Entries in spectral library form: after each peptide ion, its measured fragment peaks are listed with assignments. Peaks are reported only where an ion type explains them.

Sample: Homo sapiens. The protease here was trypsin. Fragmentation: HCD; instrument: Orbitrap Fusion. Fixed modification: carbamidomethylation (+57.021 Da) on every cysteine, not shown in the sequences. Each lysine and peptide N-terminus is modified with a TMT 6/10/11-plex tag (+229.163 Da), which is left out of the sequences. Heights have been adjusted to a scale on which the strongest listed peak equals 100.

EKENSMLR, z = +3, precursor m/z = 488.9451
peak 158.093 22 (y1-NH3)
peak 175.118 100 (y1)
peak 230.169 56 (intact tag)
peak 271.176 13 (y2-NH3)
peak 331.219 9 (a1)
peak 359.213 14 (b1)
peak 423.264 13 (b3²⁺)
peak 480.280 48 (b4²⁺)
peak 482.943 7 (precursor-H2O³⁺)
peak 523.797 96 (b5²⁺)
peak 553.811 16 (y7²⁺)
peak 589.313 24 (b6²⁺)
peak 620.319 15 (y5)
peak 749.362 13 (y6)
Posterior probability: 0.99

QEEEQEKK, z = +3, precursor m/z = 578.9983
peak 230.170 100 (intact tag)
peak 330.233 9 (a1)
peak 358.228 19 (b1)
peak 367.271 12 (y2²⁺)
peak 376.275 22 (y1)
peak 459.273 5 (a2)
peak 487.265 14 (b2)
peak 495.819 8 (y4²⁺)
peak 560.342 9 (y5²⁺)
peak 573.323 7 (precursor-NH3³⁺)
peak 616.315 12 (b3)
peak 624.863 13 (y6²⁺)
peak 680.367 10 (b7²⁺)
peak 689.371 25 (y7²⁺)
peak 717.354 5 (a4)
peak 745.351 12 (b4)
peak 873.407 7 (b5)
peak 1002.450 12 (b6)
Posterior probability: 0.99

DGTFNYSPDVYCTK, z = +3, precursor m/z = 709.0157
peak 120.081 27 (immonium F)
peak 133.043 5 (immonium C(cam))
peak 136.075 73 (immonium Y)
peak 230.170 100 (intact tag)
peak 300.121 7 (internal SPD)
peak 312.155 10 (internal PDV)
peak 345.197 8 (b1)
peak 376.275 49 (y1)
peak 477.323 25 (y2)
peak 503.265 16 (b3)
peak 637.353 32 (y3)
peak 650.333 17 (b4)
peak 736.384 10 (a5)
peak 764.378 51 (b5)
peak 800.418 28 (y4)
peak 927.434 15 (b6)
peak 1111.573 10 (y7)
peak 1226.545 9 (b9)
Posterior probability: 0.99

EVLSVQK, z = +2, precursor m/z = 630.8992
peak 230.169 100 (intact tag)
peak 331.216 21 (a1)
peak 359.212 58 (b1)
peak 376.275 36 (y1)
peak 430.284 14 (a2)
peak 458.280 41 (b2)
peak 487.308 7 (y2-NH3)
peak 504.332 32 (y2)
peak 543.370 6 (a3)
peak 571.365 30 (b3)
peak 603.399 16 (y3)
peak 621.893 4 (precursor-H2O²⁺)
peak 640.390 9 (b4-H2O)
peak 658.395 37 (b4)
peak 690.432 36 (y4)
peak 739.452 8 (b5-H2O)
peak 757.458 15 (b5)
peak 803.515 22 (y5)
peak 885.522 15 (b6)
peak 902.582 19 (y6)
Posterior probability: 0.99